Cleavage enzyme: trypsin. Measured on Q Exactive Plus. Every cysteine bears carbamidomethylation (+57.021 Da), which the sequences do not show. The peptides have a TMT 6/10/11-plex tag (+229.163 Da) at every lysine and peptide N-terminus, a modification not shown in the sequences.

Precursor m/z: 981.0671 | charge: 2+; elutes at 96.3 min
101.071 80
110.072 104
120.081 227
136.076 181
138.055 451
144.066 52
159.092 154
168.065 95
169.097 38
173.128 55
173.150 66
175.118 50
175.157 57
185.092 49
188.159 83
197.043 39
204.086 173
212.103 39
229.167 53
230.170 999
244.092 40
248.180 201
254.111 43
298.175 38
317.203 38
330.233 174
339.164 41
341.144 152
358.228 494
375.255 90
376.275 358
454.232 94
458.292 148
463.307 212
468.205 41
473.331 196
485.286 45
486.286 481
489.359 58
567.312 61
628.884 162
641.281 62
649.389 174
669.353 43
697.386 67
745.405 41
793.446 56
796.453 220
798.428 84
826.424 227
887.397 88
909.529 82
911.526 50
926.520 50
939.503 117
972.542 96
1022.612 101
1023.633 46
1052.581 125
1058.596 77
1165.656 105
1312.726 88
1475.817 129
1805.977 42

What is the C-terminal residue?
Lysine, K.

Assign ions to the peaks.
y1 (376.28), y2 (463.31), y3 (649.39), y4 (796.45), y5 (909.53), y6 (1022.61), y10 (1475.82), b1 (358.23), b2 (486.29), b4 (697.39), b5 (826.42), b6 (939.50), b7 (1052.58), b8 (1165.66), b9 (1312.73), y11-H2O++ (793.45), a1 (330.23), a2 (458.29), a5 (798.43), precursor-NH3++ (972.54), int(PN) (212.10), int(NE) (244.09), int(PNE) (341.14), int(PNEI) (454.23), int(PNEIL) (567.31), immonium Q (101.07), immonium F (120.08), immonium W (159.09), whole tag (230.17)

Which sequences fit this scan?
QQPNEILIFWSK (99%)

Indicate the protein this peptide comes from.
Pentraxin family member (CRP, C4T8B4), residues 77 to 88.

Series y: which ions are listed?
y1, y2, y3, y4, y5, y6 and y10.

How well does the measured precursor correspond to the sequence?
The calculated m/z comes out at 981.0667, for an error of +0.4 ppm.